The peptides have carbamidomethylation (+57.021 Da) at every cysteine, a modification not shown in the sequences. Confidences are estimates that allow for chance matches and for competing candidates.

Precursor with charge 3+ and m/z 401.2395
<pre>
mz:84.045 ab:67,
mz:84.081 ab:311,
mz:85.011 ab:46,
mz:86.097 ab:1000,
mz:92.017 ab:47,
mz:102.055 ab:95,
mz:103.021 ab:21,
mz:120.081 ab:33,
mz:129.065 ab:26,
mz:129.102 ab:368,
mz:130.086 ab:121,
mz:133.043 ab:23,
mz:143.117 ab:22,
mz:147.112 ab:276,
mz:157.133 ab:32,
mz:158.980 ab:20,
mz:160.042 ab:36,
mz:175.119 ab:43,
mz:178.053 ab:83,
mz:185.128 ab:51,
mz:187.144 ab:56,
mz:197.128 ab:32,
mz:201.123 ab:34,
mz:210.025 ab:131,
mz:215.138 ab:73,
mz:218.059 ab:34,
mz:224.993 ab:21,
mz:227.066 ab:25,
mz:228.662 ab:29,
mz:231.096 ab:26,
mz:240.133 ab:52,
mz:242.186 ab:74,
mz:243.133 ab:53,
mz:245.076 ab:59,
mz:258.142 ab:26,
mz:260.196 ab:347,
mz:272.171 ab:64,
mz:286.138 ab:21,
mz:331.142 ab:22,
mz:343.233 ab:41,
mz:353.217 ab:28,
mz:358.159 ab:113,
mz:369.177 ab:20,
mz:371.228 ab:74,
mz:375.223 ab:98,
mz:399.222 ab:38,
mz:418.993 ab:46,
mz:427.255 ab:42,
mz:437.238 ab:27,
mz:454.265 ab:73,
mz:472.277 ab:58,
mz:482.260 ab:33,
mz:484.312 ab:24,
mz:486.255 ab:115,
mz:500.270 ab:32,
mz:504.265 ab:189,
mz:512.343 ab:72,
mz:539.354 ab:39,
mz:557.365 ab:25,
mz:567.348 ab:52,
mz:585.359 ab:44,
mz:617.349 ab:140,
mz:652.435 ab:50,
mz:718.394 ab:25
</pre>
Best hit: LKELTLEDLK (confidence 99%)
Theoretical neutral mass: 1200.6966 Da
Error: +0.1 ppm
Share of listed intensity explained: 75%
Species: Homo sapiens
Measured neutral mass: 1200.697 Da
Ion assignments:
<pre>
mz:84.045 ab:67 (imm. E-18),
mz:84.081 ab:311 (imm. K-17),
mz:85.011 ab:46 (none),
mz:86.097 ab:1000 (imm. L/I),
mz:92.017 ab:47 (none),
mz:102.055 ab:95 (imm. E),
mz:103.021 ab:21 (none),
mz:120.081 ab:33 (none),
mz:129.065 ab:26 (none),
mz:129.102 ab:368 (y1-18),
mz:130.086 ab:121 (y1-17),
mz:133.043 ab:23 (none),
mz:143.117 ab:22 (none),
mz:147.112 ab:276 (y1),
mz:157.133 ab:32 (none),
mz:158.980 ab:20 (none),
mz:160.042 ab:36 (none),
mz:175.119 ab:43 (none),
mz:178.053 ab:83 (none),
mz:185.128 ab:51 (none),
mz:187.144 ab:56 (internal-LT-28),
mz:197.128 ab:32 (internal-LT-18),
mz:201.123 ab:34 (none),
mz:210.025 ab:131 (none),
mz:215.138 ab:73 (internal-LT),
mz:218.059 ab:34 (none),
mz:224.993 ab:21 (none),
mz:227.066 ab:25 (internal-ED-18),
mz:228.662 ab:29 (none),
mz:231.096 ab:26 (none),
mz:240.133 ab:52 (internal-KE-18),
mz:242.186 ab:74 (b2),
mz:243.133 ab:53 (internal-EL),
mz:245.076 ab:59 (internal-ED),
mz:258.142 ab:26 (internal-KE),
mz:260.196 ab:347 (y2),
mz:272.171 ab:64 (none),
mz:286.138 ab:21 (none),
mz:331.142 ab:22 (none),
mz:343.233 ab:41 (a3),
mz:353.217 ab:28 (b3-18),
mz:358.159 ab:113 (internal-LED),
mz:369.177 ab:20 (none),
mz:371.228 ab:74 (b3),
mz:375.223 ab:98 (y3),
mz:399.222 ab:38 (none),
mz:418.993 ab:46 (none),
mz:427.255 ab:42 (none),
mz:437.238 ab:27 (none),
mz:454.265 ab:73 (none),
mz:472.277 ab:58 (internal-KELT),
mz:482.260 ab:33 (none),
mz:484.312 ab:24 (b4),
mz:486.255 ab:115 (y4-18),
mz:500.270 ab:32 (none),
mz:504.265 ab:189 (y4),
mz:512.343 ab:72 (none),
mz:539.354 ab:39 (none),
mz:557.365 ab:25 (a5),
mz:567.348 ab:52 (b5-18),
mz:585.359 ab:44 (b5),
mz:617.349 ab:140 (y5),
mz:652.435 ab:50 (none),
mz:718.394 ab:25 (y6)
</pre>

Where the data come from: Organism: Homo sapiens. Recorded for this sample: material: eccrine sweat; clinical group: healthy. Enzyme: trypsin. Acquired on Q Exactive Plus. Note that fragments of known charge are reported as if singly charged.